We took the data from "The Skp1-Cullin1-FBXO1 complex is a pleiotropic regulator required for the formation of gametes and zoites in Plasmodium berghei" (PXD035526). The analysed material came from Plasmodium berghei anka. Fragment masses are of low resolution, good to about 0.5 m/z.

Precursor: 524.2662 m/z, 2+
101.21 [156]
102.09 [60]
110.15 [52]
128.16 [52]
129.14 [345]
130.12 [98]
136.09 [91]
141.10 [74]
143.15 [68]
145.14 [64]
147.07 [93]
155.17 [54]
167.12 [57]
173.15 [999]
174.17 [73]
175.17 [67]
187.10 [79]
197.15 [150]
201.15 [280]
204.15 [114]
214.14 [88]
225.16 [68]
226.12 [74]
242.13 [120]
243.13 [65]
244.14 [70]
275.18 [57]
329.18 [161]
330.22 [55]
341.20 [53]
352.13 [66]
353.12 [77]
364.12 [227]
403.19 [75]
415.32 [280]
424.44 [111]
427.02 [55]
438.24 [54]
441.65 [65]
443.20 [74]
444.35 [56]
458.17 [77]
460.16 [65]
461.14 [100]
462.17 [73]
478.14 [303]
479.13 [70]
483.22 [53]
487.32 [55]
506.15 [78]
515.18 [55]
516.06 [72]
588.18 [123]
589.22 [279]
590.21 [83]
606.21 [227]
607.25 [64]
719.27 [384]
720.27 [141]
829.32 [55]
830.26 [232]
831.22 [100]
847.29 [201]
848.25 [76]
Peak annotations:
m/z 129.14: y1-18
m/z 147.07: y1
m/z 173.15: a2
m/z 187.10: y2-17
m/z 201.15: b2
m/z 204.15: y2
m/z 329.18: b3
m/z 364.12: y3
m/z 424.44: y7^2
m/z 460.16: y4-18
m/z 461.14: y4-17
m/z 478.14: y4
m/z 479.13: y4+i
m/z 515.18: precursor-18^2
m/z 588.18: y5-18
m/z 589.22: y5-17
m/z 590.21: y5-17+i
m/z 606.21: y5
m/z 607.25: y5+i
m/z 719.27: y6
m/z 720.27: y6+i
m/z 829.32: y7-18
m/z 830.26: y7-17
m/z 831.22: y7-17+i
m/z 847.29: y7
m/z 848.25: y7+i
What it could be: {"SLQIQNC[Carbamidomethyl]GK": "almost certain, 99%"}
PTMs: carbamidomethylation on C7 | Theoretical neutral mass: 1046.5179 Da | Matched intensity: 63% | Cleavages seen: 7 of 8 | Order not shown by the fragments: S1-L2